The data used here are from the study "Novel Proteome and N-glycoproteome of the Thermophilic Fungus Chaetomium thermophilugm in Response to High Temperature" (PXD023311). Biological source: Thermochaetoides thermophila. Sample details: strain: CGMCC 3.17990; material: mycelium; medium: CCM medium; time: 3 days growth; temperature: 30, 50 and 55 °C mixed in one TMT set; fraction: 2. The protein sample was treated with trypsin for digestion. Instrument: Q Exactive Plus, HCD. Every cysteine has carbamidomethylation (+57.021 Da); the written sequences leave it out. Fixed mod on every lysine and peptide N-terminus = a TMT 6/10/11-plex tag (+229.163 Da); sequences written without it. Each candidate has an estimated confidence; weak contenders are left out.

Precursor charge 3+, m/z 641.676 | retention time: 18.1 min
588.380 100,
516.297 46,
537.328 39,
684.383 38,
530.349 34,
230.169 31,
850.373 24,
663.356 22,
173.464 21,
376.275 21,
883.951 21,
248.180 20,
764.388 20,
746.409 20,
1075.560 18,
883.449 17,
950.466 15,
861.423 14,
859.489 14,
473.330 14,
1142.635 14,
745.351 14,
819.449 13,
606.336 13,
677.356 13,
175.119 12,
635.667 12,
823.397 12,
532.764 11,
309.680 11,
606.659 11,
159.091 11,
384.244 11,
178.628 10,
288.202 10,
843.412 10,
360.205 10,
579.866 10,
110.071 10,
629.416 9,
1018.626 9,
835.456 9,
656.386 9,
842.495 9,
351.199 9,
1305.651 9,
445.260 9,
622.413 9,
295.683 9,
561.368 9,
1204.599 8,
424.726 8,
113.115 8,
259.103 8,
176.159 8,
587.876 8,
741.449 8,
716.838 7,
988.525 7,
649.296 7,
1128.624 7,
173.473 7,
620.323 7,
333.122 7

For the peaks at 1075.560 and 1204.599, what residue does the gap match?
That is a gap of 129.039, so it matches glutamate (E) (residue mass 129.043).

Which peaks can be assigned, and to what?
immonium H (110.07) | y1 (175.12) | tag ion (230.17) | y2 (288.20) | b4 2+ (309.68) | b5-H2O 2+ (351.20) | b5 2+ (360.21) | b2 (384.24) | b6 2+ (424.73) | b8 2+ (532.76) | p-H2O 3+ (635.67) | y6 (746.41) | y7 (859.49) | y8 (988.53) | y9 (1075.56) | y10 (1204.60) | y11 (1305.65)

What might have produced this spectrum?
GPPHTESELSIEEIR (90%)

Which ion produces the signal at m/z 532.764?
m/z 532.764 is identified as b8 2+, representing the first 8 residues (GPPHTESE), charge 2+.

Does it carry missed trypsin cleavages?
No.

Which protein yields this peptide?
DUF3824 domain-containing protein (CTHT_0009960, G0S0G7, Chaetomium thermophilum), residues 49 to 63.